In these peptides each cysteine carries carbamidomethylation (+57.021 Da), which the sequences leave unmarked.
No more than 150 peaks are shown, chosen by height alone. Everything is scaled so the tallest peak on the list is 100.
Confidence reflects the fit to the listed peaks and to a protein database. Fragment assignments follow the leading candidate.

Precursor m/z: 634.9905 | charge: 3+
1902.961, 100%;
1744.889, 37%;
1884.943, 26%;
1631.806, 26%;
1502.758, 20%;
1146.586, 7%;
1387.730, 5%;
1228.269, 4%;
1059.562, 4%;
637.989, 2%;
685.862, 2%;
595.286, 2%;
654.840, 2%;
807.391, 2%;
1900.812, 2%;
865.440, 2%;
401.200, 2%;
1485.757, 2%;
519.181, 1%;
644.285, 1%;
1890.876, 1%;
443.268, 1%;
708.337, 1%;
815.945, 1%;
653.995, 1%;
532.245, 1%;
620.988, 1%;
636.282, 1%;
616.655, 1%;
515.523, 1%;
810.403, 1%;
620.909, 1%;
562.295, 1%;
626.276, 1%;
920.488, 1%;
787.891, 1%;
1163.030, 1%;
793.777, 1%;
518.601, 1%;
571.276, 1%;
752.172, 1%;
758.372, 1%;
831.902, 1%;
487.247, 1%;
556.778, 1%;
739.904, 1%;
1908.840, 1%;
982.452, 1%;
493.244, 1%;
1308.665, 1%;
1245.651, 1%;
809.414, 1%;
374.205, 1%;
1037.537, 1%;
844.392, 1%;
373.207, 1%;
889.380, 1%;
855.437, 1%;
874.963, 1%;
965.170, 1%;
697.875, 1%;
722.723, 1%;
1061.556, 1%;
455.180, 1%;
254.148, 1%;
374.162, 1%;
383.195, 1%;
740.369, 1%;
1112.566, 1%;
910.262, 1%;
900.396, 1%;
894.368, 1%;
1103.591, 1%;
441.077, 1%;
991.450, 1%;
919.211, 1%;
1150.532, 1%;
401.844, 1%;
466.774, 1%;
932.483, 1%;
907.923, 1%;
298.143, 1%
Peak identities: 595.286 -> y4; 298.143 -> y4++; 809.414 -> y5 +K[hydroxyisobutyryl]; 1059.562 -> y7 +HL; 1146.586 -> y8 +S; 1387.730 -> y10 +QL; 1502.758 -> y11 +D; 1631.806 -> y12 +E; 1744.889 -> y13 +L; 401.200 -> b4; 644.285 -> b6 +DQ; 844.392 -> b8 +LS; 1308.665 -> b11 +HLK[hydroxyisobutyryl]; 654.840 -> b11++; 685.862 -> y10-NH3++; 1485.757 -> y11-NH3; 807.391 -> y12-H2O++; 254.148 -> b3-H2O; 383.195 -> b4-H2O; 626.276 -> b6-H2O; 373.207 -> a4; 1902.961 -> precursor
Interpretation: GTLEDQLSHLK[hydroxyisobutyryl]QYER (good, 90%)
Mods: hydroxyisobutyrylation on K11; Chemical formula: C82H131N23O29; Error: +0.7 ppm; Intensity explained: 74%; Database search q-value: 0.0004; Source protein: Alpha-actinin-4 (Actn4, P57780); Location: 682-696; Taxon: Mus musculus; Residues whose order the peaks leave open: G1-T2, H9-L10, Q12-R15

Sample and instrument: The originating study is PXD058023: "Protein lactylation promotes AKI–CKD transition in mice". Species: Mus musculus. Conditions of this sample: material: kidney. Cleaved with trypsin. Tandem mass spectra were obtained on timsTOF Pro. Note that fragments of known charge are reported as if singly charged.